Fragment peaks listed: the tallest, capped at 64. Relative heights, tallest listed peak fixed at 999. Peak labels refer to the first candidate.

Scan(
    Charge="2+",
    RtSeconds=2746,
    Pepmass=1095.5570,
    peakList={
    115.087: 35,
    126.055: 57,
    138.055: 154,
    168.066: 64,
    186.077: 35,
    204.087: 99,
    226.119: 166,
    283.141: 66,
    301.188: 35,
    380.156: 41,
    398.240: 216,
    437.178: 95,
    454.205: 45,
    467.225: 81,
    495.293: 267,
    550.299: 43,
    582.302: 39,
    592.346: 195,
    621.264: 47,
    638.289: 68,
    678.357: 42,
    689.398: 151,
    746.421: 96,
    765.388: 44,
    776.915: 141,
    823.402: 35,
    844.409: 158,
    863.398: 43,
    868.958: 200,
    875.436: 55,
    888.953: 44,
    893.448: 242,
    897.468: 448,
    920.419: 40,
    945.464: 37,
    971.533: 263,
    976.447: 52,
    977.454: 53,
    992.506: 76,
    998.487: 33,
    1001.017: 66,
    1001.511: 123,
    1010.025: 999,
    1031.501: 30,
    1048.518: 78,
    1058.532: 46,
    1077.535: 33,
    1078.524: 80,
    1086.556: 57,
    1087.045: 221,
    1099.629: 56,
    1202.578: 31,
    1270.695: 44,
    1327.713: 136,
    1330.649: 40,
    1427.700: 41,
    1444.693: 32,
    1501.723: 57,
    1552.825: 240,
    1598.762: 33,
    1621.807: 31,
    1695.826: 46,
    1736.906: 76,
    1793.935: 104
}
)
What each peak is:
y21(2+)	1010.025
y19(2+)	897.468
y5	495.293
y10	971.533
y16	1552.825
parent-NH3(2+)	1087.045
y4	398.240
y18(2+)	868.958
y6	592.346
internal-PQ	226.119
y7	689.398
y16(2+)	776.915
y14	1327.713
y21-NH3(2+)	1001.511
y19	1793.935
y8	746.421
b5-NH3	437.178
internal-PQGPS	467.225
y18	1736.906
b7	638.289
y21-H2O(2+)	1001.017
internal-PQG	283.141
parent-H2O(2+)	1086.556
b16	1501.723
y11	1099.629
b7-NH3	621.264
b18	1695.826
y22-NH3(2+)	1058.532
b5	454.205
y19-NH3(2+)	888.953
y13	1270.695
b9	863.398
b4-NH3	380.156
b10	920.419
internal-PQGGNK	582.302
b20(2+)	945.464
y3	301.188
b17	1598.762
b15	1444.693
Assignment: GNPQGPSPQGGNKPQGPPPPPGK
Posterior probability: 0.99
Precursor mass error: +0.8 ppm
Explained intensity: 76%
Cleavages seen: 14 of 22
Protein: Basic salivary proline-rich protein 1 (PRB1, P04280)

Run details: Source organism: Homo sapiens. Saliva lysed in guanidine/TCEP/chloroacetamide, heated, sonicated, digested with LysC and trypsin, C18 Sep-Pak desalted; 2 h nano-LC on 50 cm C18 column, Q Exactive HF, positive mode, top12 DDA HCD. Experimental condition: material: stimulated saliva; extract: LysC and trypsin digest; method: nano-LC C18 reversed phase, Q Exactive HF, top12 DDA HCD. The peptide ions were fragmented by HCD.